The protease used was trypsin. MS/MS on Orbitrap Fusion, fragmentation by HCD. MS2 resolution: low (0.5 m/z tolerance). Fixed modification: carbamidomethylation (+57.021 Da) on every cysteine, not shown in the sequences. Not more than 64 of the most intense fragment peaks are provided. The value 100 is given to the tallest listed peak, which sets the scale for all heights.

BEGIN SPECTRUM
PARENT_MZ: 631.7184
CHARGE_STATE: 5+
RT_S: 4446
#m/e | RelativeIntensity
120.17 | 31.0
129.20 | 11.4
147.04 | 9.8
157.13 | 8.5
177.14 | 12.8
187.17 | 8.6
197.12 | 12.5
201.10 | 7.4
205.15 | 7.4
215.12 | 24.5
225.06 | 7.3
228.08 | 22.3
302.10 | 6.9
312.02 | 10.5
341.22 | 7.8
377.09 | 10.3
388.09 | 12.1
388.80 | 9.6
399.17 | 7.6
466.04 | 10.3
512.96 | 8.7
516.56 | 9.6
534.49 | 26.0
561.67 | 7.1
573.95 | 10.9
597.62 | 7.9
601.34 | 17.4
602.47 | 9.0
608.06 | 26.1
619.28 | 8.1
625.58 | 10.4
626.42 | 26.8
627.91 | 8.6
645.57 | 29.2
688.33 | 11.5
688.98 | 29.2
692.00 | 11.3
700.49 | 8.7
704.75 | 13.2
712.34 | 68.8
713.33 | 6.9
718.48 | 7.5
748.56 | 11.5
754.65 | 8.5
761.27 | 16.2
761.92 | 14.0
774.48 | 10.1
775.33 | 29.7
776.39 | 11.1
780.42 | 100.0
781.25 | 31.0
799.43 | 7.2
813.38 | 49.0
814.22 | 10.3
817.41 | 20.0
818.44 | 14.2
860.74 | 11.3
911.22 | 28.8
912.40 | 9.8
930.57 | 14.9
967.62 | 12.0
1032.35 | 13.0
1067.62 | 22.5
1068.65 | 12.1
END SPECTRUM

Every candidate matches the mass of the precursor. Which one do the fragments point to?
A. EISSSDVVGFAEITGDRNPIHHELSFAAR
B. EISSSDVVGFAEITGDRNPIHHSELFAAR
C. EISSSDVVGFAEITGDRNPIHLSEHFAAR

Candidate C, EISSSDVVGFAEITGDRNPIHLSEHFAAR. Matched b and y fragment ions: 21 for A, 21 for B and 23 for C.

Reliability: almost certain
Annotated peaks:
780.42	y21+++ or b22+++
712.34	y19+++ or y6-H2O
813.38	y22+++
120.17	immonium F
911.22	y16++
534.49	y9++
215.12	a2
1067.62	y9 or y19++
817.41	y7 or b8
601.34	y5
930.57	y8 or b18-H2O++
1032.35	y18++
967.62	y17++
860.74	y15++
602.47	y5 isotope
157.13	y1-H2O
619.28	b6
399.17	b4-H2O
225.06	b2-H2O
302.10	a3